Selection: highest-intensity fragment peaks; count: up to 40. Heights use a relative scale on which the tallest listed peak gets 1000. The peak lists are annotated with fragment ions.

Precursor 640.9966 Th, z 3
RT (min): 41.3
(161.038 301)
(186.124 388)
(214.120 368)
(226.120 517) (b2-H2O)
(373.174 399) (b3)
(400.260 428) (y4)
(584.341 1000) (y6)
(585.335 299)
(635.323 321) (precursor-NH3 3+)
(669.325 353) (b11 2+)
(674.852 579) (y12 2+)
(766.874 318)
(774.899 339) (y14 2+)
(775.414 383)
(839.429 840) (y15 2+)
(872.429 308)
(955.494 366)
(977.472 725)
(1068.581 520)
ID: DKESLHENLRDPSPGVK
Reliability: 90%
Modifications: none; Elemental formula: C81H133N25O29; Theoretical neutral mass: 1919.9701 Da; Mass error: -1.1 ppm; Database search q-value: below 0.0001; Protein: Paladin (Pald1, P70261); Taxon: Mus musculus; Observed mass: 1919.968 Da; Residues the ladder does not order: D1-K2, S4-L5, H6-D11, P12-S13, P14-K17

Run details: The biological material was derived from Mus musculus. Enzyme used for proteolysis: trypsin. Tandem mass spectra were obtained on Orbitrap Exploris 480 by means of HCD fragmentation.